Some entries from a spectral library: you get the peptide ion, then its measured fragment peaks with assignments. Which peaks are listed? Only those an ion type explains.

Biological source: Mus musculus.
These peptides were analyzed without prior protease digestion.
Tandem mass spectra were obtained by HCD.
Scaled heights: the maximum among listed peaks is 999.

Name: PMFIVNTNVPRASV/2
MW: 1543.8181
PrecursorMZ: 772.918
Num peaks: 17
120.081 280 imm F
201.106 569 a2
229.101 894 b2
233.165 127 internal FI-CO
261.160 109 internal FI
376.170 999 b3
461.259 227 a4
489.254 336 b4
529.311 578 y5
588.323 114 b5
628.380 110 y6
742.423 160 y7
843.471 229 y8
957.514 646 y9
1056.582 580 y10
1169.667 267 y11
1316.737 294 y12
Confidence: almost certain, 99%